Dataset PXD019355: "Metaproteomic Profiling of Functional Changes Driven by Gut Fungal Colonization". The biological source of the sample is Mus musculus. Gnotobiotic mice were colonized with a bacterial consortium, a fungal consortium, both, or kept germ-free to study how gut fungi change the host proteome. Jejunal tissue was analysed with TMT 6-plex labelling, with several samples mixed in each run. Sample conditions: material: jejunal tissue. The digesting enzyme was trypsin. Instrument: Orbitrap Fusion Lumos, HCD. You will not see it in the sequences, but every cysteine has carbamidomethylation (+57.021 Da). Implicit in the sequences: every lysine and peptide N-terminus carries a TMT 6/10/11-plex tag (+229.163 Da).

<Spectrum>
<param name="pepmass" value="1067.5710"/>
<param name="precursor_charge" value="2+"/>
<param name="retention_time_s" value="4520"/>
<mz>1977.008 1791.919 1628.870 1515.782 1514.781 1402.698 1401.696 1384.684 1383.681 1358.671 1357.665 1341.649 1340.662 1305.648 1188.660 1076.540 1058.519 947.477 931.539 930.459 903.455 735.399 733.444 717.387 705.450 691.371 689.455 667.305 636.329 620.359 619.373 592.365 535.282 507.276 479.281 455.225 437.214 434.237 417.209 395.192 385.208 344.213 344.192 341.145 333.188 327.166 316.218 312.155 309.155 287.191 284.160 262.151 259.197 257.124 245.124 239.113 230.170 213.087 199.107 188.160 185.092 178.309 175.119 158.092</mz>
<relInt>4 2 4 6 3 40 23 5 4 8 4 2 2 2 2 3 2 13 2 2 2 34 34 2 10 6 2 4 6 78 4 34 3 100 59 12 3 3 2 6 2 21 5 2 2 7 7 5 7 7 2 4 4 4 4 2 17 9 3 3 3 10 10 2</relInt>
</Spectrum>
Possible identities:
1. GGYIIPTQQPDVTTTASR, 99%
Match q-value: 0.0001
Measured neutral mass: 2133.127 Da
Stretches of unproven order: P6-T7, P10-D11
Ions assigned: {"158.092": "y1-NH3", "175.119": "y1", "185.092": "internal-PD-CO", "199.107": "internal-PT", "213.087": "internal-PD", "230.170": "whole tag", "245.124": "y2-NH3", "257.124": "internal-QQ", "259.197": "a1", "262.151": "y2", "287.191": "b1", "309.155": "internal-PTQ-H2O", "312.155": "internal-PDV", "316.218": "a2", "327.166": "internal-PTQ", "333.188": "y3", "341.145": "internal-QPD", "344.213": "b2", "417.209": "y4-NH3", "434.237": "y4", "455.225": "internal-PTQQ", "479.281": "a3", "507.276": "b3", "535.282": "y5", "592.365": "a4", "620.359": "b4", "636.329": "y6", "667.305": "internal-PTQQPD", "705.450": "a5", "717.387": "y7-H2O", "733.444": "b5", "735.399": "y7", "930.459": "y9-NH3", "931.539": "b7", "947.477": "y9", "1058.519": "y10-NH3", "1383.681": "y13-H2O", "1384.684": "y13-H2O M+1", "1401.696": "y13", "1514.781": "y14", "1515.782": "y14 M+1"}